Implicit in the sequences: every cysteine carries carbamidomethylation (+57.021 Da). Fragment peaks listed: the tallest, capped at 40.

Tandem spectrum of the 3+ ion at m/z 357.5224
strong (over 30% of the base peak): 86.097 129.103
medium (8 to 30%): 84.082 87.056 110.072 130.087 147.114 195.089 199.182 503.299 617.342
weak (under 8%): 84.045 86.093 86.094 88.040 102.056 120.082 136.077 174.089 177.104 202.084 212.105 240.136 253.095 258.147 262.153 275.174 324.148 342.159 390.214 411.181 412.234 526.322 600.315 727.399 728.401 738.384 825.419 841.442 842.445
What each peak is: 147.114 [y1], 275.174 [y2], 258.147 [b2], 342.159 [b5++], 129.103 [y1-H2O], 130.087 [y1-NH3], 240.136 [b2-H2O], 84.045 [imm(E-H2O)], 84.082 [imm(K-NH3)], 86.097 [imm(L/I)], 102.056 [imm(E)], 120.082 [imm(F)], 136.077 [imm(Y)]
Putative peptide: KEFYN[+0.9840]IQK (confidence 0.99)
Theoretical neutral mass: 1069.5444 Da
Intensity explained: 54%
Stretches of unproven order: K1-E2, F3-N5

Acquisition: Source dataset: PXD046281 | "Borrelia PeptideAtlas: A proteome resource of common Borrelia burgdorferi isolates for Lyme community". Source organism: Borreliella burgdorferi. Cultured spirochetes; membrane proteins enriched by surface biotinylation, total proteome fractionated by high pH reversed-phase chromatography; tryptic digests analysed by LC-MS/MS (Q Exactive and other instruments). Recorded for this sample: run type: fraction series; strain: B31-5A4; extract: total proteome, high pH reversed-phase fractionation; fraction: fraction 8.